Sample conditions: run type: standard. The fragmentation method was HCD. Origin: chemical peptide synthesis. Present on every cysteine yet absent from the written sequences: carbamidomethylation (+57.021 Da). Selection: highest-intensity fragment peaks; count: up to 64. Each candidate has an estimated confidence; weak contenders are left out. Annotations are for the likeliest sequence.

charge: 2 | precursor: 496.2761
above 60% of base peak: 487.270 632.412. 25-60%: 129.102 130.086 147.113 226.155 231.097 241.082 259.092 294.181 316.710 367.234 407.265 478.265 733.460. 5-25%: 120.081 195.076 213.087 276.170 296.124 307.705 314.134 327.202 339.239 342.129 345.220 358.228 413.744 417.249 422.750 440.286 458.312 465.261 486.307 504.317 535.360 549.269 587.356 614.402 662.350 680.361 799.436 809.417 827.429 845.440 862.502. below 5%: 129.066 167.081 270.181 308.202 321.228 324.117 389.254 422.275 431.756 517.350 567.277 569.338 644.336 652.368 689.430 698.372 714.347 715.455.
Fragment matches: 120.081 [Imm-F], 129.102 [y1-H2O], 130.086 [y1-NH3], 147.113 [y1], 226.155 [PK internal], 231.097 [a2], 241.082 [b2-H2O], 259.092 [b2], 276.170 [y2-H2O], 294.181 [y2], 316.710 [y5(2+)], 327.202 [TPK internal], 339.239 [PKL internal], 342.129 [b3-H2O], 358.228 [y6-H2O(2+)], 367.234 [y6(2+)], 389.254 [y3-H2O], 407.265 [y3], 422.750 [y7-H2O(2+)], 431.756 [y7(2+)], 440.286 [TPKL internal], 486.307 [PKLF internal], 487.270 [parent-H2O(2+)], 517.350 [y4-H2O], 535.360 [y4], 567.277 [b5-H2O], 632.412 [y5], 680.361 [b6-H2O], 698.372 [b6], 715.455 [y6-H2O], 733.460 [y6], 827.429 [b7-H2O], 845.440 [b7], 862.502 [y7]
Proposed sequence: EETPKLFK
Est. probability: 99%
Also possible: none close
Modifications: none; Chemical formula: C46H74N10O14; Mass error: -1.0 ppm; Precursor neutral mass: 990.538 Da; Residues the ladder does not order: none